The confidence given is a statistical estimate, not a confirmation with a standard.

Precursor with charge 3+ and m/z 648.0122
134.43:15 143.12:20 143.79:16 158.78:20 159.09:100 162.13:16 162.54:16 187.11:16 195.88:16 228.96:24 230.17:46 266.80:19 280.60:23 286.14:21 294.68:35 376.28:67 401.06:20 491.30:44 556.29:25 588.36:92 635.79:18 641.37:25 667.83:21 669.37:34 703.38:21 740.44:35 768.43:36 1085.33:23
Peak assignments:
| m/z | ion |
|---|---|
| 376.28 | y1 +K(tmt) |
| 491.30 | y2 +D |
| 588.36 | y3 +P |
| 294.68 | y3^2+ |
| 703.38 | y4 +D |
| 556.29 | b5 |
| 669.37 | b6 +I |
| 768.43 | b7 +V |
| 641.37 | a6 |
| 740.44 | a7 |
| 286.14 | internal PTS |
| 159.09 | imm(W) |
| 230.17 | whole tag |
Leading candidate: NRPTSIVWDGLDPDK(tmt)
Confidence: almost certain
Other possibilities: none close
Mods: a TMT 6/10/11-plex tag on K15
Intensity explained: 67%
Protein match: Phosphatidylethanolamine-binding protein 1 (PEBP1, Q8MK67)
Location: 48-62
Organism: Oryctolagus cuniculus
Neutral mass: 1941.015 Da
Order not fixed by the main ion series: N1-S5, W8-L11

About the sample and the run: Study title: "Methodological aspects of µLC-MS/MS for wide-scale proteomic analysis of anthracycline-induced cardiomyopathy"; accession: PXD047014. Species: Oryctolagus cuniculus. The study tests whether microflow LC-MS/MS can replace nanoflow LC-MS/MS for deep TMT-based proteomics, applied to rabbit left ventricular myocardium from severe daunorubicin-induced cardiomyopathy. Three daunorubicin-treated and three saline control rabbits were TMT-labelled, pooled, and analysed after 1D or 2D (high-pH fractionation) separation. Sample conditions: strain: New Zealand White; material: left ventricular myocardium; tmt channels: daunorubicin-treated and saline control, 3 animals each. Cleavage enzyme: trypsin. The peptide ions were fragmented by HCD; the mass spectrometer was Q Exactive.